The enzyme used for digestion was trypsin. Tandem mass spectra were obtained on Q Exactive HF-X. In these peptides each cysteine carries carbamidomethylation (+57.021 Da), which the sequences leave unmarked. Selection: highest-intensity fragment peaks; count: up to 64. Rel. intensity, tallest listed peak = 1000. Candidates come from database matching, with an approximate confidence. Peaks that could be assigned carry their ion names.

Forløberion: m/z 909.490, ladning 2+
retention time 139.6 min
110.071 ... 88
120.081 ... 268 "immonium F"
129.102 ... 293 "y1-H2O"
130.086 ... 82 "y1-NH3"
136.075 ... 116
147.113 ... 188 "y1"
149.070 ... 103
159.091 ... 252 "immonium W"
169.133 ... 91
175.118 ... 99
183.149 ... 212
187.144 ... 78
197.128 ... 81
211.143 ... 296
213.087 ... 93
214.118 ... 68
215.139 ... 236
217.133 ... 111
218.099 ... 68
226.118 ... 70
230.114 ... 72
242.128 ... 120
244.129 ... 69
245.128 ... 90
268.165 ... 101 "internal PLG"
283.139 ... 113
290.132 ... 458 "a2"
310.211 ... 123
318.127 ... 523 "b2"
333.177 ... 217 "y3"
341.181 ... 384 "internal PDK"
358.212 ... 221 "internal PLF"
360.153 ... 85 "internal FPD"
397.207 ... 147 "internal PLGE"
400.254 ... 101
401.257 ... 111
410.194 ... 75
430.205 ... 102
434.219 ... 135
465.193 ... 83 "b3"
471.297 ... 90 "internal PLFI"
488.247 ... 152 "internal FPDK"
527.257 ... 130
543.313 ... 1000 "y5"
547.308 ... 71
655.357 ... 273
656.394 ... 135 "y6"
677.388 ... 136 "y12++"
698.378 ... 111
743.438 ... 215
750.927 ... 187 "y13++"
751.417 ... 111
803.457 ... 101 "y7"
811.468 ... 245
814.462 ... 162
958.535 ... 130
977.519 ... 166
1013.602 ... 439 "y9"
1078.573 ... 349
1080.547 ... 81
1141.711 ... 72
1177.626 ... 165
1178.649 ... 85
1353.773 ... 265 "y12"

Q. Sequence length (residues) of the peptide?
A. Number of residues: 15.

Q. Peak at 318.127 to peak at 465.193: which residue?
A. Observed difference: 147.066. Matching residue: phenylalanine (F). Residue mass: 147.068.

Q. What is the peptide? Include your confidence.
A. WMFPDKPLFIPLGEK
Match probability: 0.99

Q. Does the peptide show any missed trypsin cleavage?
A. Count: 0.

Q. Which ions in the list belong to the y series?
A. y1, y3, y5, y6, y7, y9, y12 and y13.